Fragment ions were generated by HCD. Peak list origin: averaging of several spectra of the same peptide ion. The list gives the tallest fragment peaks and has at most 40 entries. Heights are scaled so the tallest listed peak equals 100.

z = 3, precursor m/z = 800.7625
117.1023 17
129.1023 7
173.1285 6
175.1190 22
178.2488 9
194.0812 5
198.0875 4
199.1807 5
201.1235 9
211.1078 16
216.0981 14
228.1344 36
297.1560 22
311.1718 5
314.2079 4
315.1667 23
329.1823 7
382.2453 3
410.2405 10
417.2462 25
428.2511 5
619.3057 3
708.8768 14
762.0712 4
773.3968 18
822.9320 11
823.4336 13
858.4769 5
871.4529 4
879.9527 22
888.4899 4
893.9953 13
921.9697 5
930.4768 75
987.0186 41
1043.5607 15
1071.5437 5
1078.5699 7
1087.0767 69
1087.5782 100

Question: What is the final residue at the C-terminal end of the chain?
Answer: The residue is arginine (R).

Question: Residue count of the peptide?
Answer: The peptide is 21 residues long.

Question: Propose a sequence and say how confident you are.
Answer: VQSLITNVESQLAEIRSDLER, probability 99%

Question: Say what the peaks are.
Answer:
y19++ M+1 1087.5782
y16++ 930.4768
y19++ 1087.0767
y17++ 987.0186
b2 228.1344
y3 417.2462
b3 315.1667
y1 175.1190
b3-H2O 297.1560
y15++ 879.9527
y13++ 773.3968
b2-NH3 211.1078
y18++ 1043.5607
int QS 216.0981
y12++ 708.8768
y14++ M+1 823.4336
y14++ 822.9320
b4-H2O 410.2405
int SL 201.1235
y19-NH3++ 1078.5699
int QSL 329.1823
int SL-CO 173.1285
y16-NH3++ 921.9697
int QSL-H2O 311.1718
b4 428.2511
y7 888.4899
int SLI 314.2079
int QS-H2O 198.0875
y5 619.3057